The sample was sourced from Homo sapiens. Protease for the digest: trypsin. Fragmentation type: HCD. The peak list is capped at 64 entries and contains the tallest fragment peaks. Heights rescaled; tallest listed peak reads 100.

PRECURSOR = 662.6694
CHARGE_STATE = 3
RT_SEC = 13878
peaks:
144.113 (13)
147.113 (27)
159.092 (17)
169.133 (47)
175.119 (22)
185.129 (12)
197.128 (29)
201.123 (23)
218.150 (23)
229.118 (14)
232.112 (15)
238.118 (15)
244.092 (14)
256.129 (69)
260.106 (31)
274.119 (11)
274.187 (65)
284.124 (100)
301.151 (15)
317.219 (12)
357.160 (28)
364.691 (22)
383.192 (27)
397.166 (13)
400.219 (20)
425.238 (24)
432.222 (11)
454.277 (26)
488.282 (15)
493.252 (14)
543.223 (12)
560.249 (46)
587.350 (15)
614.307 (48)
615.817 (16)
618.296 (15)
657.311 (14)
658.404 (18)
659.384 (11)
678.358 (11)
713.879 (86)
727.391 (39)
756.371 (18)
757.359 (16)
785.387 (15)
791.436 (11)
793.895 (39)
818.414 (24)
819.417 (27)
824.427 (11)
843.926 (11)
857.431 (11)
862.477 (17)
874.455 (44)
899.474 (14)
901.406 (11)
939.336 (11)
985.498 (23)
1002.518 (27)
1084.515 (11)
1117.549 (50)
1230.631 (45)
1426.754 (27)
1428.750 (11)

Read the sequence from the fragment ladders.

The precursor at m/z 662.6694 with charge 3+ has a neutral mass of 1984.986 Da.

y series from the C-terminal end, starting value H2O + H+ (19.018):
y1 147.113: +128.095 = K
y2 218.150: +71.037 = A
y3 317.219: +99.069 = V
y4 454.277: +137.058 = H
y5 614.307: +160.030 = C(+57.02)
y6 727.391: +113.084 = L/I
y7 874.455: +147.064 = F
y8 1002.518: +128.063 = Q
y9 1117.549: +115.031 = D
y10 1230.631: +113.082 = L/I
y12 1426.754: +196.123 = a mass that would fit P + V
Whole peptide (MH+) minus the last y ion: 559.24 = residues not identified by this step

b ladder (N-terminus first), start = proton (1.007):
b 301.151: +300.144 = residues not identified by this step
b 400.219: +99.068 = V
b 560.249: +160.030 = C(+57.02)
b 756.371: +196.122 = a mass that would fit P + V

Partial sequence: (300.144 Da)VC[Carbamidomethyl](196.122 Da)LDQFLC[Carbamidomethyl]HVAK. I and L are not distinguished.

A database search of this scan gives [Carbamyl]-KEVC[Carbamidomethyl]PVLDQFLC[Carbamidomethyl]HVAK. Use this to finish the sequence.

The gap of 300.144 is [Carbamyl]-KE, calculated 300.143.
The gap of 196.122 is PV, calculated 196.121.
Whole peptide: calculated 1984.986 Da, measured 1984.986.

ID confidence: 99%
Identified fragments:
a1: 144.113
y1: 147.113
int(PV-CO): 169.133
int(PV): 197.128
y2-NH3: 201.123
y2: 218.150
int(EV): 229.118
int(VC[Carbamidomethyl]-CO): 232.112
int(DQ): 244.092
int(VC[Carbamidomethyl]): 260.106
b2-NH3: 284.124
b2: 301.151
y3: 317.219
int(VC[Carbamidomethyl]P): 357.160
b3-NH3: 383.192
int(C[Carbamidomethyl]HV): 397.166
b3: 400.219
int(PVLD): 425.238
y4: 454.277
y8-NH3²⁺: 493.252
b4-NH3: 543.223
b4: 560.249
y5: 614.307
y10²⁺: 615.817
y12²⁺: 713.879
y6: 727.391
b6: 756.371
y13-NH3²⁺: 785.387
y13²⁺: 793.895
y7-NH3: 857.431
y7: 874.455
y8-NH3: 985.498
y8: 1002.518
y9: 1117.549
y10: 1230.631
y12: 1426.754